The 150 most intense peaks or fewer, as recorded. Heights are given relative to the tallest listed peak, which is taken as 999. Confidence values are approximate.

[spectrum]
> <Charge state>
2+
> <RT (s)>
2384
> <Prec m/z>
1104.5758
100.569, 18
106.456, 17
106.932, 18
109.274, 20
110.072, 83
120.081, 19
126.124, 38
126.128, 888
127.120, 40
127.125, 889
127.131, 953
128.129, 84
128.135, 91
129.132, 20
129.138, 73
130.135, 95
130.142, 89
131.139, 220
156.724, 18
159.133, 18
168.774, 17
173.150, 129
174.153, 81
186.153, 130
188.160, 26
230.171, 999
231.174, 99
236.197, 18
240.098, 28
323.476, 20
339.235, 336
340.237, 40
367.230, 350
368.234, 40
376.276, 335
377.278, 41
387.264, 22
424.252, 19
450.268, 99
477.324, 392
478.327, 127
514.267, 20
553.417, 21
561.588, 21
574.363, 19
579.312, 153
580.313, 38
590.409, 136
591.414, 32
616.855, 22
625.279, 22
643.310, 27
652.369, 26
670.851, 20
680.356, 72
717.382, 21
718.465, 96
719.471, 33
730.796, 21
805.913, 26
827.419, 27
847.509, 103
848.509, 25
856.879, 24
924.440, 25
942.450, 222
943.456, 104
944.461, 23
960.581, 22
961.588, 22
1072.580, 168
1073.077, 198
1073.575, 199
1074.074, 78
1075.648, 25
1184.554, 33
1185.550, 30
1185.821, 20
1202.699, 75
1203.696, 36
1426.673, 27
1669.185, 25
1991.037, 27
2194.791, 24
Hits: {"(tmt)-HM(ox)ETFDQNIEQITK(tmt)": "confident"}
Formula: C90[13C]8H156N22[15N]2O31S | Calculated mass: 2207.1298 Da | Share of listed intensity explained: 89% | Bond coverage: 9 of 13 | Order not fixed by the main ion series: T4-D6, Q7-I9
Annotation: immonium H (110.072); immonium F (120.081); reporter (126.124); reporter (126.128); reporter (127.120); reporter (127.125); reporter (127.131); reporter (128.129); reporter (128.135); reporter (129.132); reporter (129.138); reporter (130.135); reporter (130.142); reporter (131.139); tag ion (230.171); tag ion 13C (231.174); a1 (339.235); a1 13C (340.237); b1 (367.230); b1 13C (368.234); y1 (376.276); y1 13C (377.278); b2-CH4SO (450.268); y2 (477.324); y2 13C (478.327); b2 (514.267); b3-CH4SO (579.312); b3-CH4SO 13C (580.313); y3 (590.409); y3 13C (591.414); b3 (643.310); b4-CH4SO (680.356); y4 (718.465); y4 13C (719.471); y5 (847.509); y5 13C (848.509); b6-CH4SO (942.450); b6-CH4SO 13C (943.456); b6-CH4SO 13C2 (944.461); precursor-CH4SO 2+ (1072.580); precursor-CH4SO 2+ 13C (1073.077); precursor-CH4SO 2+ 13C2 (1073.575); precursor-CH4SO 2+ 13C3 (1074.074); b8-CH4SO (1184.554); b8-CH4SO 13C (1185.550); y8 (1202.699); y8 13C (1203.696); b10-CH4SO (1426.673)

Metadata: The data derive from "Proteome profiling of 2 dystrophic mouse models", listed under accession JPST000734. The sample derives from Mus musculus. Conditions of this sample: strain: C57BL/6 background; material: tibialis anterior muscle; health: mixed: healthy and Duchenne muscular dystrophy models; time: 16 weeks of age; multiplexed genotypes: wild type, mdx, mdx52 (3 mice each); fraction: IEF fraction 57. Digestion: trypsin. Acquisition: HCD on Q Exactive.